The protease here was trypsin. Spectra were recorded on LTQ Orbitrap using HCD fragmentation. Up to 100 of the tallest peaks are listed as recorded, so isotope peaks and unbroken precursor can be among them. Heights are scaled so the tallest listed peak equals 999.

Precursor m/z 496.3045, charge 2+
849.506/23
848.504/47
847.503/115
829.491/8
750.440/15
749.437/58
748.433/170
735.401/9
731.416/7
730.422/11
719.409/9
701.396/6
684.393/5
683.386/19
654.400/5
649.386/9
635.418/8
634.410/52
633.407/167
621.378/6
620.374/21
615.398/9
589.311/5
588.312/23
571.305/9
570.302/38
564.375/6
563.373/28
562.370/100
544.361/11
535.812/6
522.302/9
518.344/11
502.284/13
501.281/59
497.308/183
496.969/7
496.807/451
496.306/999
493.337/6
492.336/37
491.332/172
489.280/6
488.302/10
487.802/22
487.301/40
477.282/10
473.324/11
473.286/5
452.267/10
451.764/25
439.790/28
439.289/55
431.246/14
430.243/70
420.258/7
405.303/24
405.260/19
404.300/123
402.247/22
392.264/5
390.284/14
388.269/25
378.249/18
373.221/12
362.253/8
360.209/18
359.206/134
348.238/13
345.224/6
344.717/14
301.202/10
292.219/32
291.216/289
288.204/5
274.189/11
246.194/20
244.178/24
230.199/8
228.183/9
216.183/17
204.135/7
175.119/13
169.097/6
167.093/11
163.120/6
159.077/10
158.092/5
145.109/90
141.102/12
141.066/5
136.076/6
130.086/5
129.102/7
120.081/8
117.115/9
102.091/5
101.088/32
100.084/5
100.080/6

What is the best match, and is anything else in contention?
(itraq4)-VDAASLK(itraq4)
Assignment confidence: very high

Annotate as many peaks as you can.
117.115,tag reporter
141.066,int(AS-H2O)
145.109,tag ion
159.077,int(AS)
216.183,a1
244.178,b1
274.189,y1-NH3
291.216,y1
292.219,y1 iso1
359.206,b2
360.209,b2 iso1
402.247,a3
404.300,y2
405.303,y2 iso1
430.243,b3
431.246,b3 iso1
473.286,a4
473.324,y3-H2O
487.301,p-H2O++
487.802,p-H2O++ iso1
488.302,p-H2O++ iso2
491.332,y3
492.336,y3 iso1
493.337,y3 iso2
496.306,p++
496.807,p++ iso1
497.308,p++ iso2
501.281,b4
502.284,b4 iso1
544.361,y4-H2O
562.370,y4
563.373,y4 iso1
564.375,y4 iso2
570.302,b5-H2O
571.305,b5-H2O iso1
588.312,b5
589.311,b5 iso1
615.398,y5-H2O
633.407,y5
634.410,y5 iso1
635.418,y5 iso2
683.386,b6-H2O
684.393,b6-H2O iso1
701.396,b6
730.422,y6-H2O
748.433,y6
749.437,y6 iso1
750.440,y6 iso2

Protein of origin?
Decorin (DCN, P07585), residues 236 to 242.